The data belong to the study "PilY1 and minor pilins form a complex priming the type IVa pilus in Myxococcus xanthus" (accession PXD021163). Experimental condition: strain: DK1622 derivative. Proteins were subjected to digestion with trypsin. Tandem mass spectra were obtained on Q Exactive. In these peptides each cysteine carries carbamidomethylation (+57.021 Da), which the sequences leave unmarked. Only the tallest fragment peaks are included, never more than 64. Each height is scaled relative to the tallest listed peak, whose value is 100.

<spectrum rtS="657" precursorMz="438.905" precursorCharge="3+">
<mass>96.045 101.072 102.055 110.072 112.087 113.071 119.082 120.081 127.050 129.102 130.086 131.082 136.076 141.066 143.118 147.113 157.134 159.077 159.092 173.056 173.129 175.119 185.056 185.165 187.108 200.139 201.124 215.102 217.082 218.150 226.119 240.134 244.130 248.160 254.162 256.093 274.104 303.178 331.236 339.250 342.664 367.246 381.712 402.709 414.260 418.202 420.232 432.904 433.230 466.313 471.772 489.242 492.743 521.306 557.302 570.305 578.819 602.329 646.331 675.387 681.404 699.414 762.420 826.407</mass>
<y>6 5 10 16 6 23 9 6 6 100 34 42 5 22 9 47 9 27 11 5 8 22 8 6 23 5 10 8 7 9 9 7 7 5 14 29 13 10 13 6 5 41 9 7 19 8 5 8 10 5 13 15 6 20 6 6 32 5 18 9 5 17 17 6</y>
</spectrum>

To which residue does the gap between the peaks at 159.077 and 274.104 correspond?
Observed difference: 115.027. Matching residue: aspartate (D). Residue mass: 115.027.

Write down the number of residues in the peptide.
Its length is 12 residues.

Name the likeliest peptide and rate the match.
GTDVDKPRN(+0.98)LAK (prob. 0.98)

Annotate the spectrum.
147.113 is y1, 218.150 is y2, 331.236 is y3, 699.414 is y6, 414.260 is y7^2, 471.772 is y8^2, 521.306 is y9^2, 578.819 is y10^2, 159.077 is b2, 274.104 is b3, 492.743 is b9^2, 129.102 is y1-H2O, 130.086 is y1-NH3, 200.139 is y2-H2O, 201.124 is y2-NH3, 570.305 is y10-NH3^2, 141.066 is b2-H2O, 256.093 is b3-H2O, 131.082 is a2, 432.904 is prec-H2O^3, 433.230 is prec-NH3^3, 187.108 is internal DV-CO, 215.102 is internal DV, 217.082 is internal TD, 244.130 is internal DK, 254.162 is internal PR, 112.087 is imm R-NH3

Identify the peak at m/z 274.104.
Identity of m/z 274.104: b3 - the first 3 residues (GTD), charge 1+.